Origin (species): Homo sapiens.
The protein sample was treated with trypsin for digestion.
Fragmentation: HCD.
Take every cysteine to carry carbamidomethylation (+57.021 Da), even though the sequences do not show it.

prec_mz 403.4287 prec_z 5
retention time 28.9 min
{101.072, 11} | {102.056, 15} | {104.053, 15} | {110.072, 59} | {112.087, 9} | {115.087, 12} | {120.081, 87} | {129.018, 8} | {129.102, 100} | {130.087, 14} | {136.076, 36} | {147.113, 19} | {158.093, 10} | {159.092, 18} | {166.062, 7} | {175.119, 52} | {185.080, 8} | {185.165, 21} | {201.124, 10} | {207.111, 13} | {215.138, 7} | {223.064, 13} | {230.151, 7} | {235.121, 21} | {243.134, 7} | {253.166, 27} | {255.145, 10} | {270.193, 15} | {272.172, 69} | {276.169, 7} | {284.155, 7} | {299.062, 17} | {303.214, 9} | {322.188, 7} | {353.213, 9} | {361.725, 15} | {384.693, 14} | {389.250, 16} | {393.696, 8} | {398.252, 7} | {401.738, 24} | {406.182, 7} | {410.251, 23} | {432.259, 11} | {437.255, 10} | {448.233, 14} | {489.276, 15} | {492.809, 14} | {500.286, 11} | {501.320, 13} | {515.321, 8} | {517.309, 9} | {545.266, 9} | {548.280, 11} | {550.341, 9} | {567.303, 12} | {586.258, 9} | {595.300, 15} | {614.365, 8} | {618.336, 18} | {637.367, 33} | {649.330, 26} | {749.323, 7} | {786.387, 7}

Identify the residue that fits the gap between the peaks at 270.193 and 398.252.
A gap of 128.059 fits glutamine (Q), residue mass 128.059.

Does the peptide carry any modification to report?
No, nothing to report.

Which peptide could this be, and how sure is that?
LRQPARPPLTPHTFEPR
P(correct): 0.99

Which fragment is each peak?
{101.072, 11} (Imm-Q) | {102.056, 15} (Imm-E) | {104.053, 15} (?) | {110.072, 59} (Imm-H) | {112.087, 9} (Imm-R-NH3) | {115.087, 12} (?) | {120.081, 87} (Imm-F) | {129.018, 8} (?) | {129.102, 100} (?) | {130.087, 14} (?) | {136.076, 36} (?) | {147.113, 19} (?) | {158.093, 10} (y1-NH3) | {159.092, 18} (?) | {166.062, 7} (?) | {175.119, 52} (y1) | {185.080, 8} (?) | {185.165, 21} (?) | {201.124, 10} (?) | {207.111, 13} (?) | {215.138, 7} (internal-LT) | {223.064, 13} (?) | {230.151, 7} (?) | {235.121, 21} (?) | {243.134, 7} (?) | {253.166, 27} (b2-NH3) | {255.145, 10} (y2-NH3) | {270.193, 15} (b2) | {272.172, 69} (y2) | {276.169, 7} (?) | {284.155, 7} (?) | {299.062, 17} (?) | {303.214, 9} (?) | {322.188, 7} (?) | {353.213, 9} (b6-NH3^2) | {361.725, 15} (b6^2) | {384.693, 14} (y6-H2O^2) | {389.250, 16} (?) | {393.696, 8} (y6^2) | {398.252, 7} (b3) | {401.738, 24} (b7-NH3^2) | {406.182, 7} (?) | {410.251, 23} (b7^2) | {432.259, 11} (?) | {437.255, 10} (?) | {448.233, 14} (?) | {489.276, 15} (b13^3) | {492.809, 14} (?) | {500.286, 11} (?) | {501.320, 13} (?) | {515.321, 8} (b9^2) | {517.309, 9} (?) | {545.266, 9} (?) | {548.280, 11} (y4) | {550.341, 9} (?) | {567.303, 12} (?) | {586.258, 9} (?) | {595.300, 15} (?) | {614.365, 8} (b11^2) | {618.336, 18} (?) | {637.367, 33} (?) | {649.330, 26} (y5) | {749.323, 7} (?) | {786.387, 7} (y6)

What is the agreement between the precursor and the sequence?
Taking 403.4286 as the calculated m/z, the error equals +0.2 ppm.

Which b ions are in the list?
b2, b3, b6, b7, b9, b11 and b13.